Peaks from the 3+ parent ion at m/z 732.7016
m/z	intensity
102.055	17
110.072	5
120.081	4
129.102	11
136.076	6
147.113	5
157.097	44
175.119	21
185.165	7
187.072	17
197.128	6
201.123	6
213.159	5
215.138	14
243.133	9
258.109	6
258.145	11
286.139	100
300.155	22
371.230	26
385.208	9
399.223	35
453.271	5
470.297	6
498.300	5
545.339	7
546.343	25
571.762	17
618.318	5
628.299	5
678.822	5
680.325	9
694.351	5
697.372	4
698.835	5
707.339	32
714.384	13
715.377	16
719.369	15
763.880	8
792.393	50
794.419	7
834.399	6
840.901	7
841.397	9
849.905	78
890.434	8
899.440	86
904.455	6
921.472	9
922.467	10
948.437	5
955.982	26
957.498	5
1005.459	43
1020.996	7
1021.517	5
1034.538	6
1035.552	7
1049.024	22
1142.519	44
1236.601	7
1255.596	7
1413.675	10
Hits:
* VGEIVDGIGTIHGNDTSNLER (0.99)
Formula: C91H150N28O35
Explained intensity: 79%
Precursor neutral mass: 2195.083 Da
Residues the ladder does not order: V1-G2, S17-N18, L19-E20
Matched peaks: {"102.055": "imm E", "110.072": "imm H", "129.102": "a2", "157.097": "b2", "175.119": "y1", "185.165": "IV-CO internal", "187.072": "GE internal", "197.128": "TI-H2O internal", "213.159": "IV internal", "215.138": "TI internal", "243.133": "EI internal", "258.145": "a3", "286.139": "b3", "300.155": "GEI internal", "371.230": "a4", "385.208": "IVDG internal", "399.223": "b4", "571.762": "y10 2+", "618.318": "y5", "628.299": "y11 2+", "678.822": "y12 2+", "707.339": "y13 2+", "719.369": "y6", "763.880": "y14 2+", "792.393": "y15 2+", "834.399": "y7", "840.901": "y16-H2O 2+", "841.397": "y16-NH3 2+", "849.905": "y16 2+", "890.434": "b18 2+", "899.440": "y17 2+", "948.437": "y8", "955.982": "y18 2+", "1005.459": "y9", "1142.519": "y10", "1255.596": "y11", "1413.675": "y13"}

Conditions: Protease used: trypsin. Note that the data were acquired on Orbitrap Exploris 480 with HCD fragmentation.